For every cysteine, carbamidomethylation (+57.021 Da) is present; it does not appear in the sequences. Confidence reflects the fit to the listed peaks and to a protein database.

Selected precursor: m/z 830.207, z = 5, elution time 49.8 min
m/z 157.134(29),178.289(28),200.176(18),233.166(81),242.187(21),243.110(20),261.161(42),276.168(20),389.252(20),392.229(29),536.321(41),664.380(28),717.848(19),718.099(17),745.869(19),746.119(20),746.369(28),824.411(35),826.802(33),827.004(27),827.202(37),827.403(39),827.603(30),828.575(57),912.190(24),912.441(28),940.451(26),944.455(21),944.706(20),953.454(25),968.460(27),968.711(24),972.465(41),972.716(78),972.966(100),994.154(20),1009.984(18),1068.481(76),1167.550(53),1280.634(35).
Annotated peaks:
| m/z | ion |
|---|---|
| 233.166 | a2 |
| 1068.481 | y8 |
| 1167.550 | y9 |
| 261.161 | b2 |
| 536.321 | y4 |
| 827.403 | precursor-NH3^5 M+3 |
| 827.202 | precursor-NH3^5 M+2 |
| 1280.634 | y10 |
| 824.411 | y6 |
| 826.802 | precursor-NH3^5 |
| 664.380 | y5 |
| 827.004 | precursor-NH3^5 M+1 |
| 953.454 | y7 |
| 389.252 | y3 |
| 276.168 | y2 |
| 994.154 | b25+++ |
Interpretation: LFNQNSSLFDEIRAEHEQQAIHCVLVDECQFLTR (0.90)
Elemental formula: C179H276N52O58S2; Monoisotopic mass: 4145.9687 Da; Share of listed intensity explained: 45%; Cleavages seen: 10 of 33; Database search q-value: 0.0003; Protein match: Thymidine kinase (tdk, P0A3L9); Protein positions: 61-94; Observed mass: 4145.999 Da

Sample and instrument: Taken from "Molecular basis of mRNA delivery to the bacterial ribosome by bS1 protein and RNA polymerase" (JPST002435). Origin (species): Escherichia coli. Enzyme: trypsin. Peptides were fragmented with HCD and the spectra were recorded on Orbitrap Fusion Lumos.